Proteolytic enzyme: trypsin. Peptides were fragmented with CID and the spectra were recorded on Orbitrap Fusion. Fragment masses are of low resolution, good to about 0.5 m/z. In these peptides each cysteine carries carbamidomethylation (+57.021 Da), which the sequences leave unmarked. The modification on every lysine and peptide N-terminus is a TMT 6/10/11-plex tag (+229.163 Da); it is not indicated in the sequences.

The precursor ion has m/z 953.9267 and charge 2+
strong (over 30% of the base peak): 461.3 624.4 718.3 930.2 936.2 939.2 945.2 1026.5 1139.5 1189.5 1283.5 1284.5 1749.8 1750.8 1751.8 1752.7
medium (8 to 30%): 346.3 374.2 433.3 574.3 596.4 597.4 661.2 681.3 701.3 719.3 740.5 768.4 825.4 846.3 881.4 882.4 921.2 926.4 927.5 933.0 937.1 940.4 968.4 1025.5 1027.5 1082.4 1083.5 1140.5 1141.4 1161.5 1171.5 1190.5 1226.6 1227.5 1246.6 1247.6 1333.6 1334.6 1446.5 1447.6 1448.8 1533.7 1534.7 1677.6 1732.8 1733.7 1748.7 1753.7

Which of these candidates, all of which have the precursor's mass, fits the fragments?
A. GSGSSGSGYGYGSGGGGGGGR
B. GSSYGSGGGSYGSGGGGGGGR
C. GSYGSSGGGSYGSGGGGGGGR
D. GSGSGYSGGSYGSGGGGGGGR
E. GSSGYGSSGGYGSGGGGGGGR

Option: B; peptide: GSSYGSGGGSYGSGGGGGGGR. Counting the matched b and y ions gives 13 for A, 26 for B, 23 for C, 19 for D and 19 for E.

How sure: 99%
Explained peaks:
precursor-H2O²⁺	945.2
y17	1283.5
y17+i	1284.5
b9	939.2
b10	1026.5
b4	624.4
b11	1189.5
y10	718.3
b3	461.3
y15	1139.5
y18	1446.5
b7	825.4
a4	596.4
y11	881.4
b6	768.4
y15+i	1140.5
y14	1082.4
b8	882.4
y16	1226.6
b5	681.3
b13	1333.6
y12	968.4
y10+i	719.3
b11+i	1190.5
y8	574.3
b10+i	1027.5
b12	1246.6
b2	374.2
b13+i	1334.6
y4 or a2	346.3
a3	433.3
y16+i	1227.5
y13	1025.5
y9	661.2
a11	1161.5
b9+i	940.4
b12+i	1247.6
y10-NH3	701.3
b20	1732.8
y14+i	1083.5
b11-H2O	1171.5
a6	740.5